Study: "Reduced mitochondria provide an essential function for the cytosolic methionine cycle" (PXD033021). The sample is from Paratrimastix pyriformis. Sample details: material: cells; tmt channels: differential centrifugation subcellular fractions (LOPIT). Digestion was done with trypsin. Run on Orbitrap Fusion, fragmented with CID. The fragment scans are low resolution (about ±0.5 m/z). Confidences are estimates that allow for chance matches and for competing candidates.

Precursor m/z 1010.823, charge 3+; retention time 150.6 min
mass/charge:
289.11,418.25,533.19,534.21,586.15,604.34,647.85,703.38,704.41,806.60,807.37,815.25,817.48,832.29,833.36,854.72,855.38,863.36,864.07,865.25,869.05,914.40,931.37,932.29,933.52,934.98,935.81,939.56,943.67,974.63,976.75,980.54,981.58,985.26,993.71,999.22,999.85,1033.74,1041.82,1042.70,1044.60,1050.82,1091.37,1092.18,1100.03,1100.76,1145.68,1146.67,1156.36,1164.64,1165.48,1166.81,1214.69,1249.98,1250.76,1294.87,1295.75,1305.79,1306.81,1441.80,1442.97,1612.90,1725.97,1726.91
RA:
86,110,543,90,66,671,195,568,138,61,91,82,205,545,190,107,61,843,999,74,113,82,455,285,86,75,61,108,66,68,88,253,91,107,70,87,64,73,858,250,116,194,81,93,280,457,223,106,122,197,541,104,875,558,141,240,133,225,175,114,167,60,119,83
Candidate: (tmt)-VC(cam)TLNYGQEFGNLC(cam)TIVEVADQ(deam)NR
Posterior probability: 55%
Also possible: (tmt)-VC(cam)TLNYGQEFGNLC(cam)TIVEVADQN(deam)R, probability 40%
Too few site-determining ions to place the modification firmly.
Source protein: 60 ribosomal protein L14 (PAPYR_418, A0ABQ8UZG2) | Residues: 12-35 | Taxon: Paratrimastix pyriformis
Explained peaks under the best match: [(289.11, "y2"), (418.25, "y3"), (533.19, "y4"), (534.21, "y4 iso1"), (586.15, "y5-H2O"), (604.34, "y5"), (647.85, "b9++"), (703.38, "y6 or b4"), (807.37, "b12++"), (817.48, "b5"), (832.29, "y7"), (833.36, "y7 iso1"), (854.72, "b13-H2O++"), (863.36, "b13++"), (869.05, "y15++"), (914.40, "y8-NH3"), (931.37, "y8"), (932.29, "y8 iso1"), (943.67, "b14++"), (980.54, "b6"), (981.58, "b6 iso1"), (985.26, "b15-H2O++"), (1041.82, "b16-H2O++"), (1044.60, "y9"), (1050.82, "b16++"), (1100.03, "b17++"), (1145.68, "y10"), (1146.67, "y10 iso1"), (1164.64, "y20++ or b18++"), (1165.48, "b8"), (1249.98, "b20++"), (1294.87, "b9"), (1295.75, "b9 iso1"), (1305.79, "y11"), (1306.81, "y11 iso1"), (1441.80, "b10"), (1612.90, "b12"), (1725.97, "b13"), (1726.91, "b13 iso1")]